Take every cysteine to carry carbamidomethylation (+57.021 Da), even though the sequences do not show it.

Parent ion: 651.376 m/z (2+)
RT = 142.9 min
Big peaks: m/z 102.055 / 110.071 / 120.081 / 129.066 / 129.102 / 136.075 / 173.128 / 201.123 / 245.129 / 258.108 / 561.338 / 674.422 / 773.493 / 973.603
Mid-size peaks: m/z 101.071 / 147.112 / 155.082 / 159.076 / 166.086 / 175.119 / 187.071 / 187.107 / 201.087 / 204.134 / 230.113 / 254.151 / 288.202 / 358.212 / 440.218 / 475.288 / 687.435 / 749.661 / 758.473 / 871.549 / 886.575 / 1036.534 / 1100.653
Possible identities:
1. AGEASLVLPFIGK (99%)
Calculated monoisotopic mass: 1300.7391 Da
Intensity explained: 75%
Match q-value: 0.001
Assigned peaks:
m/z 101.071: a2
m/z 102.055: immonium E
m/z 120.081: immonium F
m/z 129.066: b2
m/z 129.102: y1-H2O
m/z 147.112: y1
m/z 159.076: int. AS
m/z 173.128: int. SL-CO
m/z 187.071: int. GE
m/z 187.107: y2-NH3
m/z 201.087: int. EA
m/z 201.123: int. SL
m/z 204.134: y2
m/z 230.113: a3
m/z 245.129: int. PF
m/z 258.108: b3
m/z 358.212: int. LPF
m/z 561.338: y5
m/z 674.422: y6
m/z 773.493: y7
m/z 886.575: y8
m/z 973.603: y9

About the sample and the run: Enzyme used for proteolysis: trypsin. Note that the instrument was Q Exactive Plus.